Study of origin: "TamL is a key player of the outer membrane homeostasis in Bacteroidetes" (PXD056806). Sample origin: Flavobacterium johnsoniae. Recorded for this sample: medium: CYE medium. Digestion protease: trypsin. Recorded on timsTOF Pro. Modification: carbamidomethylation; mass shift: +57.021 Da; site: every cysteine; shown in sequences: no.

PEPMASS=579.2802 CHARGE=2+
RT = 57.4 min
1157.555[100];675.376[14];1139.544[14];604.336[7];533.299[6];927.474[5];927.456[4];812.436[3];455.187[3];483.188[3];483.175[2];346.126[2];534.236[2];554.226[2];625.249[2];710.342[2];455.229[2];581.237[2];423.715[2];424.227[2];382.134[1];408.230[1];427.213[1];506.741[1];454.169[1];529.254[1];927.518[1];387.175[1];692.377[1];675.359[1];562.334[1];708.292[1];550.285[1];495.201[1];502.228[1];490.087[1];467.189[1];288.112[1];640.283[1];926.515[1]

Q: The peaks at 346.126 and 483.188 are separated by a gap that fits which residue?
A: The gap amounts to 137.062; the matching residue is histidine (H) at residue mass 137.059.

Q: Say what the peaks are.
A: 346.126 -> b3; 382.134 -> int EDH; 455.187 -> a4; 455.229 -> y9-H2O^2+; 483.188 -> b4; 533.299 -> y5; 554.226 -> b5; 604.336 -> y6; 625.249 -> b6; 675.376 -> y7; 812.436 -> y8; 927.456 -> y9; 1157.555 -> precursor

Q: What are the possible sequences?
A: TEDHAALTGSR
Conf.: high